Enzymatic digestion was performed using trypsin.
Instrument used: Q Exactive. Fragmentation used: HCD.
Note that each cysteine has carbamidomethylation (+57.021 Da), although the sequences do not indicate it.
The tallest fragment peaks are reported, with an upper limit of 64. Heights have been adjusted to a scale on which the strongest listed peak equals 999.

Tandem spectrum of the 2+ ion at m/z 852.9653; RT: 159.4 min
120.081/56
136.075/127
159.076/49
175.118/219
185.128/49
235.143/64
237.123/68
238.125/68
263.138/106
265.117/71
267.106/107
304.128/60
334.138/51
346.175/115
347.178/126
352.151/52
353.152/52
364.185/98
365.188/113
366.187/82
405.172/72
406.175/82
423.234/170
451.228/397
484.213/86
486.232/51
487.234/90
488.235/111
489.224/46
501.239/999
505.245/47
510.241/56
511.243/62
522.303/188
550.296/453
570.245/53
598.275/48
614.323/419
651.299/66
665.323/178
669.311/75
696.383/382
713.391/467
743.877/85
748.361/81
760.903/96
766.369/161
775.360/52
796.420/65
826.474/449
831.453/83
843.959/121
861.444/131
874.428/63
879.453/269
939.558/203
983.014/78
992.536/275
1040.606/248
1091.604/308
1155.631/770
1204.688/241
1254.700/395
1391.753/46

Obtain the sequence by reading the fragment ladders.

At charge 2+, a precursor m/z of 852.9653 gives a neutral mass of 1703.916 Da.

Reading the y ions from the C-terminus, with water plus a proton (19.018) as the start:
y1 175.118: +156.100 = R
y(n) 501.239: +326.121 = perhaps Y + Y
y(n) 614.323: +113.084 = L/I
y(n) 713.391: +99.068 = V
y(n) 826.474: +113.083 = L/I
y(n) 939.558: +113.084 = L/I
y(n) 1040.606: +101.048 = T
y(n) 1155.631: +115.025 = D
y(n) 1254.700: +99.069 = V
y(n) 1391.753: +137.053 = H
MH+ - last y ion: 313.17 = an unread stretch

For the b series, read from the N-terminus and start from a proton (1.007):
b2 185.128: +184.121 = a gap, perhaps A + L/I
b4 451.228: +266.100 = a gap, perhaps E + H
b5 550.296: +99.068 = V
b6 665.323: +115.027 = D
b7 766.369: +101.046 = T
b8 879.453: +113.084 = L/I
b9 992.536: +113.083 = L/I
b10 1091.604: +99.068 = V
b11 1204.688: +113.084 = L/I

The complement of y 1391.753 lies 129.05 from b 185.128: E

From these steps alone: [184.121 Da]EHVDTLLVL[326.121 Da]R. Each L may be isoleucine.

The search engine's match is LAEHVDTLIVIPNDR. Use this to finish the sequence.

LA accounts for the 184.121 gap (calc. 184.121).
PND accounts for the 326.121 gap (calc. 326.123).
Calculated mass 1703.921 Da; observed 1703.916 Da.

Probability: 99%
Identified fragments:
501.24,y4
1155.63,y10
713.39,y6
550.30,b5
826.47,y7
614.32,y5
451.23,b4
1254.70,y11
696.38,y12²⁺
1091.60,b10
992.54,b9
879.45,b8
1040.61,y9
1204.69,b11
175.12,y1
939.56,y8
522.30,a5
665.32,b6
423.23,a4
766.37,b7
861.44,b8-H2O
843.96,precursor-H2O²⁺
267.11,internal EH
760.90,y13²⁺
484.21,y4-NH3
748.36,b7-H2O
796.42,y14²⁺
185.13,b2
1391.75,y12